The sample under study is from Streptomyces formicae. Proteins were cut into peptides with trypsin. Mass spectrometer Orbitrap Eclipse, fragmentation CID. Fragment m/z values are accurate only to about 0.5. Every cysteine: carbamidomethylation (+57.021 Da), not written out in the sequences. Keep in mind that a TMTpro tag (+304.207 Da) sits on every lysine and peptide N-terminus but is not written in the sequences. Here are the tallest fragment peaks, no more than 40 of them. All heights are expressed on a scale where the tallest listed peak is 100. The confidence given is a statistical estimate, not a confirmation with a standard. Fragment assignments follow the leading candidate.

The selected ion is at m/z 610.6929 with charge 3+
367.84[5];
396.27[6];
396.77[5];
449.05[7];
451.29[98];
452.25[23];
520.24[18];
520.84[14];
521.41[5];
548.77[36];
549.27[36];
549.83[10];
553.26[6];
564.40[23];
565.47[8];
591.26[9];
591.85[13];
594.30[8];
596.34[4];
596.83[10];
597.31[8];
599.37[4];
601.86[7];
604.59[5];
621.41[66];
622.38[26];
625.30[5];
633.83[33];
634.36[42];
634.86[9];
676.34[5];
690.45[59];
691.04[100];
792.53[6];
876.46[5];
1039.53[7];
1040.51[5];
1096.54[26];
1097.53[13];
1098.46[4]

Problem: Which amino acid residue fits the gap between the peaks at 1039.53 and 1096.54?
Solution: The gap equals 57.01 and corresponds to glycine (G), which has a residue mass of 57.02.

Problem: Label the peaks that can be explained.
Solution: 367.84 y4 2+; 396.27 y5 2+; 451.29 y1; 452.25 y1 isotope; 520.24 b6 2+; 548.77 b7 2+; 564.40 y2; 565.47 y2 isotope; 596.34 b8-H2O 2+; 599.37 y8 2+; 621.41 y3; 622.38 y3 isotope; 633.83 b9 2+; 690.45 b10 2+; 876.46 b5; 1039.53 b6; 1040.51 b6 isotope; 1096.54 b7; 1097.53 b7 isotope

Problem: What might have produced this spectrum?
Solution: LTNENYGIGIK
Match confidence: very high
Lower-ranked matches: -

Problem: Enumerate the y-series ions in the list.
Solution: y1, y2, y3, y4, y5 and y8.

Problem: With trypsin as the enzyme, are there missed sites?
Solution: No missed cleavages.

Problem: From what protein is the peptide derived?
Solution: Glutamate-binding protein of ABC transporter system (KY5_5909c, A0A291QHD0), residues 218 to 228.

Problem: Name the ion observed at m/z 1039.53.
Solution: The ion b6 accounts for m/z 1039.53: the first 6 residues (LTNENY), charge 1+.